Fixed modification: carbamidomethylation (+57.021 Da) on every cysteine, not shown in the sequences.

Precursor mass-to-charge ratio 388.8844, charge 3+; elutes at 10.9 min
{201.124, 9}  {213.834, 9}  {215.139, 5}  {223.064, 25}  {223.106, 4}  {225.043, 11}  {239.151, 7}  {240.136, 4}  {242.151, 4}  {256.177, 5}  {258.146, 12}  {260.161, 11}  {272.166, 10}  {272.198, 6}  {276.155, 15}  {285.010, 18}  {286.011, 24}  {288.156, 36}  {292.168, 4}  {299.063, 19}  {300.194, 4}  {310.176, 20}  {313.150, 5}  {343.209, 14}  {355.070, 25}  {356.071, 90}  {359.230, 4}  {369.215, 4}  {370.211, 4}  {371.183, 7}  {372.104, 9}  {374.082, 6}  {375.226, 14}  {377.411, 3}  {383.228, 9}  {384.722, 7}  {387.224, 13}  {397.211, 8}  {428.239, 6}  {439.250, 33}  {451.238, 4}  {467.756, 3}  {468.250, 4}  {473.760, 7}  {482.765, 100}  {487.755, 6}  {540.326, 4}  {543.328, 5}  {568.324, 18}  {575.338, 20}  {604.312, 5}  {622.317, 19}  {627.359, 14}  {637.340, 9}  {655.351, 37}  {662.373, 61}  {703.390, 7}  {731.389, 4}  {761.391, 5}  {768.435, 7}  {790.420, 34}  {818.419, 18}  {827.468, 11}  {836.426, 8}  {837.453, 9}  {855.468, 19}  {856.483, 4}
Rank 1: K[+72.0211]SVRPGASYK
P(correct): 75%
Interpreted peaks:
482.765  y9²⁺
288.156  b2
439.250  y8²⁺
310.176  y2
855.468  b8
622.317  y6
343.209  internal-SVR
387.224  b3
260.161  a2
272.166  b4²⁺
837.453  b8-H2O
397.211  y3
384.722  b7²⁺
768.435  b7
473.760  y9-H2O²⁺
428.239  b8²⁺
604.312  y6-H2O
761.391  y7-NH3
313.150  internal-PGAS
543.328  b4
292.168  y2-H2O
369.215  b3-H2O
359.230  a3
468.250  y4

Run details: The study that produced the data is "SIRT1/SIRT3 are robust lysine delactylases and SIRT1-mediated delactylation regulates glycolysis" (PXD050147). The analysed material came from Homo sapiens. HepG2 cell lysates were digested in solution with trypsin. Peptides were enriched with pan anti-Kla or pan anti-Kac antibody beads in NETN buffer, eluted with 0.1% TFA, and analysed label-free on a Q Exactive HF. Experimental condition: strain: HepG2; material: cells; health: hepatoblastoma; genotype: SIRT1 knockout; extract: lysine lactylation peptide enrichment (pan anti-Kla). Enzyme used for proteolysis: trypsin. Fragmentation was carried out by HCD, with Q Exactive HF as the instrument.